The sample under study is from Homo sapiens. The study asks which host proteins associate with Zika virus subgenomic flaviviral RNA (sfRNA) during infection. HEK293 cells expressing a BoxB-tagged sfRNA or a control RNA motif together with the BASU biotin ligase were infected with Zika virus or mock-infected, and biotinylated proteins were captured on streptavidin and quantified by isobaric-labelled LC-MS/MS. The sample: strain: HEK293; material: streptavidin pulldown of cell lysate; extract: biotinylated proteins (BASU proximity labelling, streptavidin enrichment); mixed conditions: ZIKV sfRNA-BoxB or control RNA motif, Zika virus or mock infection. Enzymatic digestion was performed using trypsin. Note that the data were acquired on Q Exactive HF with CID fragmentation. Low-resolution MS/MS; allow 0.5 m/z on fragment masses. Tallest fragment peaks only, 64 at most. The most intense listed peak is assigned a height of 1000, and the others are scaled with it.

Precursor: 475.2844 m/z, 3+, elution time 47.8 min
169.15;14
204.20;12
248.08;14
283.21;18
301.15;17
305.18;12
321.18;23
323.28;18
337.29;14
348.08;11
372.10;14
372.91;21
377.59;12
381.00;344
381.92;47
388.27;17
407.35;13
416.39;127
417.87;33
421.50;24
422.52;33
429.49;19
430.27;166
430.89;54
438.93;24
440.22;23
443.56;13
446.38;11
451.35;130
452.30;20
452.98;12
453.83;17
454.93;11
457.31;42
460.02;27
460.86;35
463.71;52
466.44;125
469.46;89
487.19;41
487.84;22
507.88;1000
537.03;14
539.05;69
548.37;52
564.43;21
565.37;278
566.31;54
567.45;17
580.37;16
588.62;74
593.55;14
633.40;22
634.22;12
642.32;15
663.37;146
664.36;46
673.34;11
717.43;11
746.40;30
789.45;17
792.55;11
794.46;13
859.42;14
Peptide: DK[TMTpro]DPVNK[TMTpro], fairly confident, 95%
Modifications: a TMTpro tag on K2 and a TMTpro tag on K7
Cleavages seen: 5 of 6
Peaks accounted for:
169.15;14 (none)
204.20;12 (none)
248.08;14 (none)
283.21;18 (none)
301.15;17 (none)
305.18;12 (none)
321.18;23 (none)
323.28;18 (none)
337.29;14 (none)
348.08;11 (none)
372.10;14 (none)
372.91;21 (none)
377.59;12 (none)
381.00;344 (b4(2+))
381.92;47 (none)
388.27;17 (none)
407.35;13 (none)
416.39;127 (none)
417.87;33 (none)
421.50;24 (none)
422.52;33 (none)
429.49;19 (none)
430.27;166 (none)
430.89;54 (none)
438.93;24 (y5(2+))
440.22;23 (none)
443.56;13 (none)
446.38;11 (none)
451.35;130 (y1)
452.30;20 (y1 iso1)
452.98;12 (none)
453.83;17 (none)
454.93;11 (none)
457.31;42 (none)
460.02;27 (none)
460.86;35 (none)
463.71;52 (none)
466.44;125 (none)
469.46;89 (prec-H2O(3+))
487.19;41 (b6(2+))
487.84;22 (none)
507.88;1000 (none)
537.03;14 (none)
539.05;69 (none)
548.37;52 (none)
564.43;21 (none)
565.37;278 (y2)
566.31;54 (y2 iso1)
567.45;17 (none)
580.37;16 (none)
588.62;74 (none)
593.55;14 (none)
633.40;22 (none)
634.22;12 (none)
642.32;15 (none)
663.37;146 (b3)
664.36;46 (none)
673.34;11 (none)
717.43;11 (none)
746.40;30 (none)
789.45;17 (none)
792.55;11 (none)
794.46;13 (none)
859.42;14 (none)